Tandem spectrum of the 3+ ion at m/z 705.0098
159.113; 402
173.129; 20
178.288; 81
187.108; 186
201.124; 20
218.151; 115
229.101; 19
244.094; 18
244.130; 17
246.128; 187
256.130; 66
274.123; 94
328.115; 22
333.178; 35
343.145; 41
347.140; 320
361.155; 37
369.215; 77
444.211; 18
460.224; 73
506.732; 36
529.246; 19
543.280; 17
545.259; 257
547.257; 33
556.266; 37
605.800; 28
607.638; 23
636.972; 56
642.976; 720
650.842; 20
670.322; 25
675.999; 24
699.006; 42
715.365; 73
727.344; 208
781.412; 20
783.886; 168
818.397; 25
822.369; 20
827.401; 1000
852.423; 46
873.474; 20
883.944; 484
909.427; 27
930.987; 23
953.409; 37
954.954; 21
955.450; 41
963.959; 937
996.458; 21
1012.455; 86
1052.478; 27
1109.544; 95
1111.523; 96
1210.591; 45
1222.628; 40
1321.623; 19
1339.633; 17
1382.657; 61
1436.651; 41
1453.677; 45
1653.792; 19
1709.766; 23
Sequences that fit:
#1 SVC[Carbamidomethyl]ISINEVVC[Carbamidomethyl]HGIPDDAK 99%
Modifications: carbamidomethylation on C3 and carbamidomethylation on C11 | Explained intensity: 88% | Bonds covered: 15 of 18 | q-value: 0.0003 | Protein: Methionine aminopeptidase (map, P0AE20) | Residues: 68-86 | Protein's organism: Escherichia coli | Measured neutral mass: 2112.008 Da | Order not fixed by the main ion series: G13-I14, P15-D16, A18-K19
Fragment annotation: a2 (159.113); b2 (187.108); y2-NH3 (201.124); y2 (218.151); NE internal (244.094); C[Carbamidomethyl]I-CO internal (246.128); C[Carbamidomethyl]I internal (274.123); PDD internal (328.115); y3 (333.178); C[Carbamidomethyl]IS-H2O internal (343.145); b3 (347.140); C[Carbamidomethyl]IS internal (361.155); SINE internal (444.211); b4 (460.224); y9^2 (506.732); b5-H2O (529.246); y5 (545.259); b5 (547.257); y10^2 (556.266); y11^2 (605.800); y17^3 (642.976); y12^2 (670.322); y18^3 (675.999); precursor-H2O^3 (699.006); y7 (715.365); y13^2 (727.344); y14^2 (783.886); y15-H2O^2 (818.397); y15^2 (827.401); y8 (852.423); y16^2 (883.944); y17-H2O^2 (954.954); y17-NH3^2 (955.450); y17^2 (963.959); y9 (1012.455); y10 (1111.523); y11 (1210.591); y12-H2O (1321.623); y12 (1339.633); y13-NH3 (1436.651); y13 (1453.677); y15 (1653.792)

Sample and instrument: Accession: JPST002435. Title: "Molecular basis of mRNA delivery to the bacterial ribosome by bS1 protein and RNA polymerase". The biological source of the sample is Escherichia coli. The sample: fraction: peptide SEC fraction 10. The proteins underwent trypsin digestion. Precursors were fragmented using HCD; instrument: Orbitrap Fusion Lumos.